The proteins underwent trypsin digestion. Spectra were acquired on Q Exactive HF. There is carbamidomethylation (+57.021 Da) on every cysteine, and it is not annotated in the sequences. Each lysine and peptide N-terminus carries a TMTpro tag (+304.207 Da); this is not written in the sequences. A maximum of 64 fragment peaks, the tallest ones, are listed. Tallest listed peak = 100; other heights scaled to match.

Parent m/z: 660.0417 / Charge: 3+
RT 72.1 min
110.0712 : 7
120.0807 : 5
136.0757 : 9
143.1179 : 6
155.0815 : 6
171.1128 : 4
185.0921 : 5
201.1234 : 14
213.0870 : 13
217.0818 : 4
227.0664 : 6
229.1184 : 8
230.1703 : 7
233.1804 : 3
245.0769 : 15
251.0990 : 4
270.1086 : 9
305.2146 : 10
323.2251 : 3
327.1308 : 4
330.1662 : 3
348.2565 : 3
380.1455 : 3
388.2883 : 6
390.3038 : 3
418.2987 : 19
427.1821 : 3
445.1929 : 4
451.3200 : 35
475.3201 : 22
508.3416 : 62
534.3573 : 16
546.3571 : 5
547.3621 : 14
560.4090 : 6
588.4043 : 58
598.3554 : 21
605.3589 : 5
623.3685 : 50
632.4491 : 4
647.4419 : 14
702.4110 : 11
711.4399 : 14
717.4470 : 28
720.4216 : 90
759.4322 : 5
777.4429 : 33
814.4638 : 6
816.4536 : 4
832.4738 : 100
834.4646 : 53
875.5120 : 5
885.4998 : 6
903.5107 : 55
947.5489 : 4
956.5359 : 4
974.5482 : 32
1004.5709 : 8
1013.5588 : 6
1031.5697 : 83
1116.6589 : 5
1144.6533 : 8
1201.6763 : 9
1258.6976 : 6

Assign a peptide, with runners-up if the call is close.
LGIEDAAGLGGPDGK
Reliability: 99%

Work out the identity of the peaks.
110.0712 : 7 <?>
120.0807 : 5 <?>
136.0757 : 9 <?>
143.1179 : 6 <GI-CO internal>
155.0815 : 6 <GP internal>
171.1128 : 4 <GI internal>
185.0921 : 5 <PD-CO internal>
201.1234 : 14 <?>
213.0870 : 13 <PD internal>
217.0818 : 4 <ED-CO internal>
227.0664 : 6 <ED-H2O internal>
229.1184 : 8 <?>
230.1703 : 7 <?>
233.1804 : 3 <?>
245.0769 : 15 <ED internal>
251.0990 : 4 <?>
270.1086 : 9 <GPD internal>
305.2146 : 10 <tag ion>
323.2251 : 3 <?>
327.1308 : 4 <GGPD internal>
330.1662 : 3 <?>
348.2565 : 3 <?>
380.1455 : 3 <?>
388.2883 : 6 <?>
390.3038 : 3 <a1>
418.2987 : 19 <b1>
427.1821 : 3 <?>
445.1929 : 4 <?>
451.3200 : 35 <y1>
475.3201 : 22 <b2>
508.3416 : 62 <y2>
534.3573 : 16 <?>
546.3571 : 5 <?>
547.3621 : 14 <?>
560.4090 : 6 <a3>
588.4043 : 58 <b3>
598.3554 : 21 <?>
605.3589 : 5 <y3-H2O>
623.3685 : 50 <y3>
632.4491 : 4 <?>
647.4419 : 14 <?>
702.4110 : 11 <y4-H2O>
711.4399 : 14 <?>
717.4470 : 28 <b4>
720.4216 : 90 <y4>
759.4322 : 5 <y5-H2O>
777.4429 : 33 <y5>
814.4638 : 6 <b5-H2O>
816.4536 : 4 <y6-H2O>
832.4738 : 100 <b5>
834.4646 : 53 <y6>
875.5120 : 5 <a6>
885.4998 : 6 <b6-H2O>
903.5107 : 55 <b6>
947.5489 : 4 <y7>
956.5359 : 4 <b7-H2O>
974.5482 : 32 <b7>
1004.5709 : 8 <y8>
1013.5588 : 6 <b8-H2O>
1031.5697 : 83 <b8>
1116.6589 : 5 <a9>
1144.6533 : 8 <b9>
1201.6763 : 9 <b10>
1258.6976 : 6 <b11>

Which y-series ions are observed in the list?
y1, y2, y3, y4, y5, y6, y7 and y8.

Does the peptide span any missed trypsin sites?
There are none.

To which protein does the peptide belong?
Voltage-gated potassium channel KCNC2 (Kcnc2, P22462), residues 190 to 204.